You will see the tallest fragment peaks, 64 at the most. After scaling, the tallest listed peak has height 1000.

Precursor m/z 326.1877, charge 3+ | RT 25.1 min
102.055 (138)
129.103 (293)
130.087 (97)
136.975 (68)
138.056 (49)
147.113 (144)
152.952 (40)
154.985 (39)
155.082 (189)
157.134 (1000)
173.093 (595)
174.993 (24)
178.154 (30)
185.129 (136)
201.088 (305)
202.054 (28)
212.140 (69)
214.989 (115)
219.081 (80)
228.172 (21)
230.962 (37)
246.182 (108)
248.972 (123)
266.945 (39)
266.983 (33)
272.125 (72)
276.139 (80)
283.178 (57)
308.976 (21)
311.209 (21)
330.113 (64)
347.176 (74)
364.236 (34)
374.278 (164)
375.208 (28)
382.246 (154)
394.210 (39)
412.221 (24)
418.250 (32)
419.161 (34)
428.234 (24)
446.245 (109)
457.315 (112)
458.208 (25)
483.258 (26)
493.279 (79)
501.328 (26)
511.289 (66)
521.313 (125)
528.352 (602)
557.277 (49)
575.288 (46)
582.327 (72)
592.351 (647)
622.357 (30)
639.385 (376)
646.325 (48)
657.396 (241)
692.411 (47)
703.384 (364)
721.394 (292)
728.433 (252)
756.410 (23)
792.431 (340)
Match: AIAEAM(+15.99)KVK [very high, 99%]
Modifications: oxidation on M6; Calculated monoisotopic mass: 975.5423 Da; Precursor mass error: -1.1 ppm; Explained intensity: 62%; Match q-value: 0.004; Protein match: Dachshund homolog 1 (DACH1, Q9UI36); Location: 337-345; Residues the ladder does not order: A1-I2
Marked peaks:
m/z 147.113: y1
m/z 246.182: y2
m/z 374.278: y3
m/z 521.313: y4
m/z 592.351: y5
m/z 721.394: y6
m/z 792.431: y7
m/z 185.129: b2
m/z 129.103: y1-18
m/z 130.087: y1-17
m/z 457.315: y4-64
m/z 528.352: y5-64
m/z 657.396: y6-64
m/z 703.384: y6-18
m/z 728.433: y7-64
m/z 157.134: a2
m/z 228.172: a3
m/z 272.125: internal-AEA
m/z 347.176: internal-AM(+15.99)K
m/z 375.208: internal-M(+15.99)KV
m/z 419.161: internal-AEAM(+15.99)
m/z 446.245: internal-AM(+15.99)KV
m/z 102.055: imm. E

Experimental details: The sample comes from Homo sapiens. Recorded for this sample: strain: ECN90 beta-cell line; material: pancreatic beta cells; treatment: interferon-alpha; fraction: even HPLC fractions pool. The peptides under study were measured in the absence of a protease digestion step. What were the spectra measured on? Q Exactive HF.